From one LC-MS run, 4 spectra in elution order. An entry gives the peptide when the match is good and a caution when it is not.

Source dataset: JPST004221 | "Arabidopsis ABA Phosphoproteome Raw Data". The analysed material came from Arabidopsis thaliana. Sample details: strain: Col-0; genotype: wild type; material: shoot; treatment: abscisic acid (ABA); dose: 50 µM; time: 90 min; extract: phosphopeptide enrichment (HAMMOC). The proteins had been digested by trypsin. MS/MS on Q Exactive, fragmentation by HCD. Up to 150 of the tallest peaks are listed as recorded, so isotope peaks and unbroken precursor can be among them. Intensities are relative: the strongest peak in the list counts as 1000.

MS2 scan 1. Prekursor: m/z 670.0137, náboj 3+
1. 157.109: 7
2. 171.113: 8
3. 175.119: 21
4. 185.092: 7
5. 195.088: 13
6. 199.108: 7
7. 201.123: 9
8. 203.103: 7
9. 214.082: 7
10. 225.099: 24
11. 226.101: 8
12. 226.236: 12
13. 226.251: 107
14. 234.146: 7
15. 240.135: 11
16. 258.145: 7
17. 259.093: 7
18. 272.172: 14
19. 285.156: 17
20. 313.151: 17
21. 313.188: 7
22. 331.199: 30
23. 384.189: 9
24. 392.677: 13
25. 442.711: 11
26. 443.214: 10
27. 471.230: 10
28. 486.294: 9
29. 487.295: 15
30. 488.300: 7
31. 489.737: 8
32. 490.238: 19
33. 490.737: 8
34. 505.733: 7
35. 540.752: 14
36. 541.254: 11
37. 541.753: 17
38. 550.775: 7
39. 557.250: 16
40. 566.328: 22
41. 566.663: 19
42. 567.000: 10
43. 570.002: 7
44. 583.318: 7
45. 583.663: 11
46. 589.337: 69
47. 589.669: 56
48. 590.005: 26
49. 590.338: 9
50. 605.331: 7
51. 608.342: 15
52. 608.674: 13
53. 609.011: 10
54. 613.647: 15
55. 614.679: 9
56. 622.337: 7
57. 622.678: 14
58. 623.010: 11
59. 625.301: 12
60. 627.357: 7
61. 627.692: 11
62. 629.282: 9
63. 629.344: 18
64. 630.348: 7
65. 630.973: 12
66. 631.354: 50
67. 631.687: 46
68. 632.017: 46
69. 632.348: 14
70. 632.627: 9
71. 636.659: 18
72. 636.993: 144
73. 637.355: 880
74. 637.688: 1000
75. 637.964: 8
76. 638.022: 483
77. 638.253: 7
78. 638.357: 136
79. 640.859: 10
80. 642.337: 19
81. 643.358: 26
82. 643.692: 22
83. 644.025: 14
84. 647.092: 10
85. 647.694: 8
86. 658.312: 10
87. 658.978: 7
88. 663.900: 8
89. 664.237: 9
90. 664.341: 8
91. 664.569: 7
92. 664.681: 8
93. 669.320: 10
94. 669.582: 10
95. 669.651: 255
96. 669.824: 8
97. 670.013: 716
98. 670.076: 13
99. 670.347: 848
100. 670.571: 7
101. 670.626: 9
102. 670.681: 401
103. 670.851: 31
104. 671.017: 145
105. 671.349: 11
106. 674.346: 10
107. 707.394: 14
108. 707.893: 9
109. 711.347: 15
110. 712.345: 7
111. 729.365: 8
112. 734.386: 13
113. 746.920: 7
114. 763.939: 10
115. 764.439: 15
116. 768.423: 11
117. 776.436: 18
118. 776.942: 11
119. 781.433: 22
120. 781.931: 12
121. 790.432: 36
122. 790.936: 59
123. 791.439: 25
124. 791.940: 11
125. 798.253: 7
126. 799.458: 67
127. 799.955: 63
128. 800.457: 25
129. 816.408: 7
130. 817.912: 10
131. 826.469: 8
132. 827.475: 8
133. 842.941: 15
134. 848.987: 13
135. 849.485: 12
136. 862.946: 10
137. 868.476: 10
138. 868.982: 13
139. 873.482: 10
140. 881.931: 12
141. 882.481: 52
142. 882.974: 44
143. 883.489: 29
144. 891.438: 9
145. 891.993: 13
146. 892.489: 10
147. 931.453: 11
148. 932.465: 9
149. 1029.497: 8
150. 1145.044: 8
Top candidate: S(ph)GSVAIRPSSISRPTTPSK
Assignment confidence: low
Other contenders: SGS(ph)VAIRPSSISRPTTPSK, low
Neutral mass: 2007.019 Da
Assignments (best match): {"171.11": "internal-VA", "185.09": "internal-PS", "199.11": "internal-PT", "201.12": "internal-SI", "203.10": "internal-TT", "214.08": "b3-H3PO4", "234.15": "y2", "258.15": "y5-H2O++", "313.15": "b4-H3PO4", "313.19": "y3-H2O", "331.20": "y3", "384.19": "b5-H3PO4", "566.33": "y16+++", "566.66": "y16+++ isotope", "567.00": "y16+++ 2nd isotope", "629.34": "y12++", "637.36": "parent-H3PO4+++", "637.69": "parent-H3PO4+++ isotope", "638.02": "parent-H3PO4+++ 2nd isotope", "638.36": "parent-H3PO4+++ 3rd isotope", "640.86": "b13-H3PO4++", "664.34": "parent-NH3+++", "664.68": "parent-NH3+++ isotope", "670.01": "parent+++", "670.35": "parent+++ isotope", "670.68": "parent+++ 2nd isotope", "671.02": "parent+++ 3rd isotope", "707.39": "y13++", "707.89": "y13++ isotope", "729.37": "b14-H2O++", "763.94": "y14++", "764.44": "y14++ isotope", "790.43": "b16-H3PO4++", "790.94": "y15-NH3++", "791.44": "y15-NH3++ isotope", "791.94": "y15-NH3++ 2nd isotope", "799.46": "y15++", "799.96": "y15++ isotope", "800.46": "y15++ 2nd isotope", "848.99": "y16++", "849.49": "y16++ isotope", "873.48": "y8", "882.48": "b18-H3PO4++", "882.97": "b18-H3PO4++ isotope", "931.45": "b18++"}

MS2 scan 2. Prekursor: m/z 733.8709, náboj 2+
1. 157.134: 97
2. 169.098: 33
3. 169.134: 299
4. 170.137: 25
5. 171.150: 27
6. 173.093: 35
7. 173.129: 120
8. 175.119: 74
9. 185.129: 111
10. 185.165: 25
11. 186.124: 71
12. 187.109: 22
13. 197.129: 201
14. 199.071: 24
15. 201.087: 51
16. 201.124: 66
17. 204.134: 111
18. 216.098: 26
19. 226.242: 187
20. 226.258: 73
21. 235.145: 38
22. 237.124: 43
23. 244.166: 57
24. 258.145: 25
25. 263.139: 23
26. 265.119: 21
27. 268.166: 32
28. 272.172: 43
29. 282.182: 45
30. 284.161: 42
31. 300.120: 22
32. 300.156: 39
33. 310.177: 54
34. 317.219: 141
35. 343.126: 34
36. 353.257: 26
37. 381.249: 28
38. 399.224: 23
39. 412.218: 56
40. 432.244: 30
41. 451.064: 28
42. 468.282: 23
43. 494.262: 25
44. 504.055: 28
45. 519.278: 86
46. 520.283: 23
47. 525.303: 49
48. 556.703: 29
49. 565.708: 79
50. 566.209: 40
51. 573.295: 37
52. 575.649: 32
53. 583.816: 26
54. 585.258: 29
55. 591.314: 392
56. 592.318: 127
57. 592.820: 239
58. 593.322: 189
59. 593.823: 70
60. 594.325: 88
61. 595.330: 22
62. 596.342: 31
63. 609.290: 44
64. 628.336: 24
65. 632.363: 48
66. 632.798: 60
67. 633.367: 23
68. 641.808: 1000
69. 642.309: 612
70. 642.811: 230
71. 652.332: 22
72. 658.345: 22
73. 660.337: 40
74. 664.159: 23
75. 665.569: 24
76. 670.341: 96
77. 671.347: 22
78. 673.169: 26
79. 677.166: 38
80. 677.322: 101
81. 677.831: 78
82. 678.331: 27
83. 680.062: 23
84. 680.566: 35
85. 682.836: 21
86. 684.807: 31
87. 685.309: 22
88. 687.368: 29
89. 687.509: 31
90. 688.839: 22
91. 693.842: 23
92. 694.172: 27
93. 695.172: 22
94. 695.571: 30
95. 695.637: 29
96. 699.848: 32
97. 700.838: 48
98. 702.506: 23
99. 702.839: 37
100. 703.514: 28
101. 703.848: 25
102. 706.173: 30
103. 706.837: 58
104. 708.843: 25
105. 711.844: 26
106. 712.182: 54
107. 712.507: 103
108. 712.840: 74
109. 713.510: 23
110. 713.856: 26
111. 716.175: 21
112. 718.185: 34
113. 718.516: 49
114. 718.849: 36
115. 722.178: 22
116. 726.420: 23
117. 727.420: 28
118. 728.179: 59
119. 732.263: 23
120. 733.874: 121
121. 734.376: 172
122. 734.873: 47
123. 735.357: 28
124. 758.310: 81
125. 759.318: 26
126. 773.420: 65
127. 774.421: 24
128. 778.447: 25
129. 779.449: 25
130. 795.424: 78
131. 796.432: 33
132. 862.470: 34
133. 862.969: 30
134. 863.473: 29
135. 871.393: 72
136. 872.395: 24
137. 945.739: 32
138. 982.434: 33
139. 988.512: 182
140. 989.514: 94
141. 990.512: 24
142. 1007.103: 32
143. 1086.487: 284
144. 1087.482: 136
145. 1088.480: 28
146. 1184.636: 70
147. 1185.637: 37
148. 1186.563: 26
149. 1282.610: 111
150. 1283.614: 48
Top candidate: IAPVSQLS(ph)PPSYK
Assignment confidence: high
Mods: phosphorylation on S8; Neutral mass: 1465.727 Da
Assignments: {"157.13": "a2", "169.10": "internal-AP", "169.13": "internal-PV-CO", "170.14": "internal-PV-CO isotope", "185.13": "b2", "187.11": "internal-VS", "197.13": "internal-PV", "216.10": "internal-SQ", "268.17": "internal-APV", "282.18": "b3", "284.16": "internal-PVS", "310.18": "y2", "353.26": "a4", "381.25": "b4", "412.22": "internal-PVSQ", "468.28": "b5", "494.26": "y4", "525.30": "internal-PVSQL", "591.31": "y5", "592.32": "y5 isotope", "592.82": "y11-H3PO4++", "593.32": "y11-H3PO4++ isotope", "593.82": "y11-H3PO4++ 2nd isotope", "594.33": "y11-H3PO4++ 3rd isotope", "596.34": "b6", "628.34": "y12-H3PO4++", "632.80": "y11-H2O++", "641.81": "y11++", "642.31": "y11++ isotope", "642.81": "y11++ 2nd isotope", "660.34": "y6-H3PO4", "677.32": "y12++", "733.87": "parent++", "734.38": "parent++ isotope", "734.87": "parent++ 2nd isotope", "758.31": "y6", "759.32": "y6 isotope", "773.42": "y7-H3PO4", "774.42": "y7-H3PO4 isotope", "778.45": "b8-H3PO4", "779.45": "b8-H3PO4 isotope", "871.39": "y7", "872.40": "y7 isotope", "982.43": "y8-NH3", "988.51": "y9-H3PO4", "989.51": "y9-H3PO4 isotope", "990.51": "y9-H3PO4 2nd isotope", "1086.49": "y9", "1087.48": "y9 isotope", "1088.48": "y9 2nd isotope", "1184.64": "y11-H3PO4", "1185.64": "y11-H3PO4 isotope", "1282.61": "y11", "1283.61": "y11 isotope"}

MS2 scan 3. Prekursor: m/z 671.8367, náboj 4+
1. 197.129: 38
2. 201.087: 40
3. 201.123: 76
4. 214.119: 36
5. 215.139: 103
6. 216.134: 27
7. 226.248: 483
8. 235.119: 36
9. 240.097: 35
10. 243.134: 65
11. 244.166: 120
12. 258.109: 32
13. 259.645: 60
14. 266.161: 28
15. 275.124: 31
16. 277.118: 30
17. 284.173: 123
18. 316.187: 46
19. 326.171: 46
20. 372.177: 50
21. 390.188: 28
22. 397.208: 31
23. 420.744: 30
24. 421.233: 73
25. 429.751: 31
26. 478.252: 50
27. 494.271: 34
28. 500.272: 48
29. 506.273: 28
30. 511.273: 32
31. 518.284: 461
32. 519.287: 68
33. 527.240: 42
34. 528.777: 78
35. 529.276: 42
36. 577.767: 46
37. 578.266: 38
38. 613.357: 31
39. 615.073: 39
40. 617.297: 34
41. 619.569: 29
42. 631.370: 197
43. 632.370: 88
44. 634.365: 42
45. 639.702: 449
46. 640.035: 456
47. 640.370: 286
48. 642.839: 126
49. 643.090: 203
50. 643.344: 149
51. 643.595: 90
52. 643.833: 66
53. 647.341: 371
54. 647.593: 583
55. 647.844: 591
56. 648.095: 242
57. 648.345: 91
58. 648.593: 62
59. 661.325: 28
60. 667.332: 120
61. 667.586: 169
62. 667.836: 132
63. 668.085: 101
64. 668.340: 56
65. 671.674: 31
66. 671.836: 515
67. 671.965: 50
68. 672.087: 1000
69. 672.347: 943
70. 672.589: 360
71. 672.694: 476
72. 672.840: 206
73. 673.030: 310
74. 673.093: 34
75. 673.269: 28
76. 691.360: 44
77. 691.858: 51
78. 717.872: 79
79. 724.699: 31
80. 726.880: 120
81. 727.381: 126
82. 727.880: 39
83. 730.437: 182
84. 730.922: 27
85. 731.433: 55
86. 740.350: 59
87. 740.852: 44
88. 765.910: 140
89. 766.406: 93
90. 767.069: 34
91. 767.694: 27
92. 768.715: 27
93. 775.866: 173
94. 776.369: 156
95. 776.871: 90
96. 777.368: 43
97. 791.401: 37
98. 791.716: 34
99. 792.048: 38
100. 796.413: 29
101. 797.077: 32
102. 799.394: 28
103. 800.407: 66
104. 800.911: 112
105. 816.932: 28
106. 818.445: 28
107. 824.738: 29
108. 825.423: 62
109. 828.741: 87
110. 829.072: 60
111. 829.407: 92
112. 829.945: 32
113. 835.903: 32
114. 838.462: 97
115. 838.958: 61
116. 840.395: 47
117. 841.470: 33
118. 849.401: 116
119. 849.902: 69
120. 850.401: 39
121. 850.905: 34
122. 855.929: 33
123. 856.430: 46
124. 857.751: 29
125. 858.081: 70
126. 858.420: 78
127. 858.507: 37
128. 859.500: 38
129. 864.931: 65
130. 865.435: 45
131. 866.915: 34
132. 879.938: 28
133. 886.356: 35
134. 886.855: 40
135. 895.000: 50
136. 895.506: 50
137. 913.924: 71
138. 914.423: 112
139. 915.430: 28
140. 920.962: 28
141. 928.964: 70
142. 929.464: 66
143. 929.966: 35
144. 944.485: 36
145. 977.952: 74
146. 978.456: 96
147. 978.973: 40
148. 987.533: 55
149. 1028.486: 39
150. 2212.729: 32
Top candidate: LSSKLS(ph)GYHTPVEAFEQVLPHHK
Assignment confidence: medium
Other contenders: LSS(ph)KLSGYHTPVEAFEQVLPHHK, very low
Neutral mass: 2683.318 Da
Assignments (best match): {"197.13": "internal-PV", "201.09": "internal-EA", "201.12": "b2", "216.13": "internal-SK", "235.12": "internal-PH", "240.10": "internal-EQ-H2O", "258.11": "internal-EQ", "259.65": "y4++", "266.16": "y2-H2O", "275.12": "internal-HH", "277.12": "internal-FE", "284.17": "y2", "316.19": "y5++", "326.17": "internal-PVE", "372.18": "internal-PHH", "397.21": "internal-PVEA", "421.23": "y3", "429.75": "y7++", "478.25": "b9-H3PO4++", "494.27": "y8++", "500.27": "y4-H2O", "518.28": "y4", "519.29": "y4 isotope", "527.24": "b9++", "528.78": "b10-H3PO4++", "529.28": "b10-H3PO4++ isotope", "577.77": "b10++", "578.27": "b10++ isotope", "631.37": "y5", "632.37": "y5 isotope", "647.34": "parent-H3PO4++++", "647.59": "parent-H3PO4++++ isotope", "647.84": "parent-H3PO4++++ 2nd isotope", "648.10": "parent-H3PO4++++ 3rd isotope", "667.33": "parent-H2O++++", "667.59": "parent-NH3++++", "667.84": "parent-NH3++++ isotope", "668.09": "parent-NH3++++ 2nd isotope", "668.34": "parent-NH3++++ 3rd isotope", "671.84": "parent++++", "672.09": "parent++++ isotope", "691.36": "b13-H3PO4++", "691.86": "b13-H3PO4++ isotope", "726.88": "b14-H3PO4++", "727.38": "b14-H3PO4++ isotope", "727.88": "b14-H3PO4++ 2nd isotope", "730.44": "y6", "740.35": "b13++", "740.85": "b13++ isotope", "765.91": "y13++", "766.41": "y13++ isotope", "775.87": "b14++", "776.37": "b14++ isotope", "776.87": "b14++ 2nd isotope", "777.37": "b14++ 3rd isotope", "800.41": "b15-H3PO4++", "800.91": "b15-H3PO4++ isotope", "818.45": "b8-H3PO4", "828.74": "y21+++", "829.07": "y21+++ isotope", "829.41": "y21+++ 2nd isotope", "840.40": "b15-H2O++", "841.47": "y7-NH3", "849.40": "b15++", "849.90": "b15++ isotope", "850.40": "b15++ 2nd isotope", "850.91": "b15++ 3rd isotope", "857.75": "y22+++", "858.08": "y22+++ isotope", "858.42": "y22+++ 2nd isotope", "864.93": "b16-H3PO4++", "865.44": "b16-H3PO4++ isotope", "913.92": "b16++", "914.42": "b16++ isotope", "928.96": "b17-H3PO4++", "929.46": "b17-H3PO4++ isotope", "929.97": "b17-H3PO4++ 2nd isotope", "977.95": "b17++", "978.46": "b17++ isotope", "987.53": "y8"}

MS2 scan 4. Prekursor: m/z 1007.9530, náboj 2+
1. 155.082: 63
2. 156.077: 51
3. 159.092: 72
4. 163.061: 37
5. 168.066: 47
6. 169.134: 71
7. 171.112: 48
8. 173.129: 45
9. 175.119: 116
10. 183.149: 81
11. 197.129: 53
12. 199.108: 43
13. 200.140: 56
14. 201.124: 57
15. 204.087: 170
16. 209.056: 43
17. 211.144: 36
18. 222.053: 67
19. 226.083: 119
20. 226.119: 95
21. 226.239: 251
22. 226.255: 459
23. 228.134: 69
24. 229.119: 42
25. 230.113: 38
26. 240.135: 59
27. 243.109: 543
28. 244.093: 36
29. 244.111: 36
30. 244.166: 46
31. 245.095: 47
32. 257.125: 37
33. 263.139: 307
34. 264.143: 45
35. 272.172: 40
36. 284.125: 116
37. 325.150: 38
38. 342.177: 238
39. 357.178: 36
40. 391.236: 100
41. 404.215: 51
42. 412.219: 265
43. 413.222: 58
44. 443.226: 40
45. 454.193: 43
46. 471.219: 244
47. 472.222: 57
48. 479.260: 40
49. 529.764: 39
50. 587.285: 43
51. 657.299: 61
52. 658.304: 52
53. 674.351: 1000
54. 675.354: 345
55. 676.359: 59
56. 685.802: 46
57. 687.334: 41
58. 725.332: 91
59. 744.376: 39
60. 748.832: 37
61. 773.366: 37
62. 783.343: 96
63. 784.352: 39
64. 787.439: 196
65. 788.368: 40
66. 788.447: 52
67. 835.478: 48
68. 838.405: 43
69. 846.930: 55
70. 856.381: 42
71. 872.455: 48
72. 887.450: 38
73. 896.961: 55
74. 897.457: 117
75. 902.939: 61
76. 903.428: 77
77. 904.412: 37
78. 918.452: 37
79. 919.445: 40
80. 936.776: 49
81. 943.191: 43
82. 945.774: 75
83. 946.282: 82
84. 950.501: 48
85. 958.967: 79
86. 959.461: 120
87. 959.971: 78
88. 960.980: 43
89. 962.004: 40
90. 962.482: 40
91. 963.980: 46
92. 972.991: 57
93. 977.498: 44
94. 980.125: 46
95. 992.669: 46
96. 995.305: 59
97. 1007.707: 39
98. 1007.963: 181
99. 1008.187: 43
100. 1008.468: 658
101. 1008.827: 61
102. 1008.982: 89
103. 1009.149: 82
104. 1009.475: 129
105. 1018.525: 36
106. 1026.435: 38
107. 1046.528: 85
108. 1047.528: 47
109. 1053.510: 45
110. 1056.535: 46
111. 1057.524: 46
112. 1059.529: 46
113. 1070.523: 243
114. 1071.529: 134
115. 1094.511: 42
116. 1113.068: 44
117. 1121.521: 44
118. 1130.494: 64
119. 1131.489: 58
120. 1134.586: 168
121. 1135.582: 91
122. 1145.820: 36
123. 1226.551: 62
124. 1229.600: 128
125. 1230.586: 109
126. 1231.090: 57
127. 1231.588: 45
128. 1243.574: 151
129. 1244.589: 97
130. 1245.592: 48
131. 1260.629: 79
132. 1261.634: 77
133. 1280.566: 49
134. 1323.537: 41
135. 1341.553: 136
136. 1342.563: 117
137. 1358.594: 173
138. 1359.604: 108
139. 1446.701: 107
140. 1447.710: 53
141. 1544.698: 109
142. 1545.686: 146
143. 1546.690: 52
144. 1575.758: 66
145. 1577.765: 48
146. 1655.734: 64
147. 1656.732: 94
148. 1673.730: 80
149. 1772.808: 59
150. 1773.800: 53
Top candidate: NQVEWGS(ph)PSYLPGEKPF
Assignment confidence: high
Mods: phosphorylation on S7; Neutral mass: 2013.891 Da
Assignments: {"155.08": "internal-PG", "159.09": "imm(W)", "183.15": "internal-LP-CO", "200.14": "internal-QV-CO", "201.12": "internal-VE-CO", "211.14": "internal-LP", "226.08": "b2-NH3", "228.13": "internal-QV", "229.12": "internal-VE", "243.11": "b2", "244.11": "b2 isotope", "263.14": "y2", "264.14": "y2 isotope", "284.13": "internal-PGE", "325.15": "b3-NH3", "342.18": "b3", "357.18": "internal-QVE", "391.24": "y3", "412.22": "internal-PGEK", "413.22": "internal-PGEK isotope", "443.23": "a4", "454.19": "b4-NH3", "471.22": "b4", "472.22": "internal-VEWG", "657.30": "b5", "658.30": "b5 isotope", "674.35": "y6", "675.35": "y6 isotope", "676.36": "y6 2nd isotope", "783.34": "b7-H3PO4", "784.35": "b7-H3PO4 isotope", "787.44": "y7", "788.45": "y7 isotope", "950.50": "y8", "958.97": "parent-H3PO4++", "959.46": "parent-H3PO4++ isotope", "959.97": "parent-H3PO4++ 2nd isotope", "1130.49": "b10-H3PO4", "1131.49": "b10-H3PO4 isotope", "1134.59": "y10", "1135.58": "y10 isotope", "1243.57": "b11-H3PO4", "1260.63": "y12-H3PO4", "1261.63": "y12-H3PO4 isotope", "1323.54": "b11-H2O", "1341.55": "b11", "1342.56": "b11 isotope", "1358.59": "y12", "1359.60": "y12 isotope", "1446.70": "y13-H3PO4", "1447.71": "y13-H3PO4 isotope", "1544.70": "y13", "1575.76": "y14-H3PO4", "1655.73": "y14-H2O", "1656.73": "y14-H2O isotope", "1673.73": "y14", "1772.81": "y15", "1773.80": "y15 isotope"}